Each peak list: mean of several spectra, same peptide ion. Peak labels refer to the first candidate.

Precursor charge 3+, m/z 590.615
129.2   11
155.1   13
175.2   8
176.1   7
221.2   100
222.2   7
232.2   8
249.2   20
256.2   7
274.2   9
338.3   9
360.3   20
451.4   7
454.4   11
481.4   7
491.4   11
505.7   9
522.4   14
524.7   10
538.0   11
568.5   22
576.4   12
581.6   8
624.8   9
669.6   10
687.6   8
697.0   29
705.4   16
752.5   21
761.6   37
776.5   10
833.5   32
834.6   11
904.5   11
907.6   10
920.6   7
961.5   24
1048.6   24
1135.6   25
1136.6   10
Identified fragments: 129.2 y1-H2O, 221.2 a2, 232.2 b2-NH3, 249.2 b2, 360.3 y3, 481.4 y10²⁺, 522.4 b5, 568.5 y12²⁺, 576.4 y5, 624.8 y13²⁺, 697.0 y15²⁺ or b15-H2O²⁺, 705.4 y6, 752.5 y16-H2O²⁺, 761.6 y16²⁺, 776.5 y7, 833.5 y8, 834.6 y8 isotope, 904.5 y9, 961.5 y10, 1048.6 y11, 1135.6 y12, 1136.6 y12 isotope
Putative IDs:
1. TFEGSLSSGAGAETDGRK | 99%
Modifications: none
Formula: C72H116N22O30
Calculated monoisotopic mass: 1768.8228 Da
Stretches of unproven order: T1-F2, E3-S5, T14-D15, G16-K18

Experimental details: Species: Zea mays. How were the ions fragmented? By HCD. Fragments were measured at unit resolution, so match them within 0.5 m/z.